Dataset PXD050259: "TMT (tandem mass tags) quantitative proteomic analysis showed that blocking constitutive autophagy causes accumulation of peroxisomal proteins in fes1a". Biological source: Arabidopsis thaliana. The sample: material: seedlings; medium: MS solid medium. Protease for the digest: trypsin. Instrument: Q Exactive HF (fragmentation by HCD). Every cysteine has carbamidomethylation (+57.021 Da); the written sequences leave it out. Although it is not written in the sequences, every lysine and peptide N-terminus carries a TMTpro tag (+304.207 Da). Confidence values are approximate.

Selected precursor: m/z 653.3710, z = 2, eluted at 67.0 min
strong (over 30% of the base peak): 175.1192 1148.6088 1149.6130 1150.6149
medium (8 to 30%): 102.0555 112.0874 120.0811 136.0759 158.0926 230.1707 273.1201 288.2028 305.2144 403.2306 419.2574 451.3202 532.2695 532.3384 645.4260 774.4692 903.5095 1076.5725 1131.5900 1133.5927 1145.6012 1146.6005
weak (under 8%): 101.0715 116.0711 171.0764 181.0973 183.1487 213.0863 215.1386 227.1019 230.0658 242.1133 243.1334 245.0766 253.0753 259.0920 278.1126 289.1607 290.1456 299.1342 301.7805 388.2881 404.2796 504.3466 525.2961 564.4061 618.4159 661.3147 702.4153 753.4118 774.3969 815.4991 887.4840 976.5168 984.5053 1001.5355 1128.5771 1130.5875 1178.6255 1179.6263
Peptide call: NIIEEIDR
Confidence: near certain
Precursor mass error: +1.1 ppm; Bond coverage: 7 of 7; Neutral mass: 1304.727 Da; Order taken from the database: none
Annotated peaks: [(175.12, "y1"), (532.34, "b2"), (532.27, "y4"), (419.26, "b1"), (403.23, "y3"), (903.51, "b5"), (305.21, "tag ion"), (645.43, "b3"), (102.06, "imm(E)"), (774.47, "b4"), (158.09, "y1-17"), (273.12, "y2-17"), (112.09, "imm(R-17)"), (887.48, "y7"), (504.35, "a2"), (290.15, "y2"), (774.40, "y6"), (661.31, "y5")]